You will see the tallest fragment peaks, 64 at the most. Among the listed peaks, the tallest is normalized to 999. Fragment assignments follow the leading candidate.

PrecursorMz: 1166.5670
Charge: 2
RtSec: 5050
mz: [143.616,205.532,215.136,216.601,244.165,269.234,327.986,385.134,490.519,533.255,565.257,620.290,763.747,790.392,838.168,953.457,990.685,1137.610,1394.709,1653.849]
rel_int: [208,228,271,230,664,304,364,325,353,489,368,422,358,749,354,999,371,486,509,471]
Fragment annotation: 953.457 (y9), 790.392 (y8), 244.165 (y2), 1394.709 (y14), 533.255 (y5), 1653.849 (y17), 620.290 (y6)
Top hit: DAYSELTSASGLAIYGLSSDSPK
Conf.: probable
Mods: none; Formula: C101H158N24O39; Theoretical neutral mass: 2331.1118 Da; Share of listed intensity explained: 50%; Bonds covered: 7 of 22; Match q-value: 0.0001; Protein match: thioredoxin-dependent peroxiredoxin (MMYC01_201124, A0A175WFV0); Position in protein: 117-139; Taxon: Madurella mycetomatis; Observed mass: 2331.119 Da

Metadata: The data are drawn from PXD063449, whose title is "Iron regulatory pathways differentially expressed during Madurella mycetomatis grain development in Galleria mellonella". The origin of the sample is Madurella mycetomatis. Sample details: strain: MM55; material: mycelia; treatment: iron limitation; time: 7 days; medium: iron-deplete yeast nitrogen base with glucose and glutamine, pH 6.5; extract: SDS lysate, FASP tryptic digest. The digest was prepared with trypsin. The instrument in this experiment was Q Exactive; ions were fragmented by HCD.